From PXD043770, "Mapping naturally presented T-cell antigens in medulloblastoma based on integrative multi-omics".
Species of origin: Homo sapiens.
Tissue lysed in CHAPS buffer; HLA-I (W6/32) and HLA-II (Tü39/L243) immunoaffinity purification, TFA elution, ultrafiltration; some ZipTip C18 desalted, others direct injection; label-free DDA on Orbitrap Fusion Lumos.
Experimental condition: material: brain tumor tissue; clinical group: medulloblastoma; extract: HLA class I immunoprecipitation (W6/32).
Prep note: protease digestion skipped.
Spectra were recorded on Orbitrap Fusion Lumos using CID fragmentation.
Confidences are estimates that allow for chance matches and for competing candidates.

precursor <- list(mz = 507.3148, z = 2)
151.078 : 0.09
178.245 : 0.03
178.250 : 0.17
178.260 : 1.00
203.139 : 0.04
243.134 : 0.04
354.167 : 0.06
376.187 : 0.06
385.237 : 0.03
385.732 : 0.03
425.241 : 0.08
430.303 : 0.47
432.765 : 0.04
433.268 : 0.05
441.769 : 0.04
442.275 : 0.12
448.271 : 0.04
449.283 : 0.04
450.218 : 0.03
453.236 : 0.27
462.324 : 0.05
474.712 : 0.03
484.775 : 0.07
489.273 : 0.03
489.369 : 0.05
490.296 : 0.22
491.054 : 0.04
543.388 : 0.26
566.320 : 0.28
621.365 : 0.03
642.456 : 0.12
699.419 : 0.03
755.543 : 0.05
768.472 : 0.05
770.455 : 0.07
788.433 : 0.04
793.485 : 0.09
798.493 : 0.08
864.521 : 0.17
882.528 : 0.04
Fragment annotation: 203.14 = y2 +AI | 430.30 = y4 +KV | 543.39 = y5 +L | 642.46 = y6 +V | 755.54 = y7 +I | 882.53 = b8 | 441.77 = b8²⁺ | 354.17 = b3-H2O | 453.24 = b4-H2O | 566.32 = b5-H2O | 793.49 = b7-H2O | 864.52 = b8-H2O | 432.77 = b8-H2O²⁺ | 243.13 = EI internal
Leading candidate: EEIVLKVAI (prob. 99%)
Observed mass: 1012.615 Da